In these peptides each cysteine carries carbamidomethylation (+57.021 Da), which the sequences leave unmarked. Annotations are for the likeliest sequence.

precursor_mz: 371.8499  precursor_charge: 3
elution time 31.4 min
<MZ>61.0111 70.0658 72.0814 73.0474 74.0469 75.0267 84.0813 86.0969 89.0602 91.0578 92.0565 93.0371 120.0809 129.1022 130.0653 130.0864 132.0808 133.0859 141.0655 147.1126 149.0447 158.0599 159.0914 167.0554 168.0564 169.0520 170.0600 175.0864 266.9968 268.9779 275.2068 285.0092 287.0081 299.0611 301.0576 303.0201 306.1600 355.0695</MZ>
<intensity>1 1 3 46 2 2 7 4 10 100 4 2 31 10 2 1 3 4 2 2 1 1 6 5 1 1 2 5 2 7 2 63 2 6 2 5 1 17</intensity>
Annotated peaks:
ion	m/z
Imm-F	120.0809
y(1)-H2O	129.1022
Imm-K-NH3	84.0813
Imm-W	159.0914
y(2)	275.2068
y(1)	147.1126
y(1)-NH3	130.0864
a(2)	306.1600
Suggested sequence: FWADFGDKK (0.90)
Mods: none
Chemical formula: C54H72N12O14
Theoretical neutral mass: 1112.5291 Da
Intensity explained: 16%
Bond coverage: 2 of 8
Precursor neutral mass: 1112.528 Da
Order not shown by the fragments: F1-D7

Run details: Protease: trypsin. Fragmented using HCD.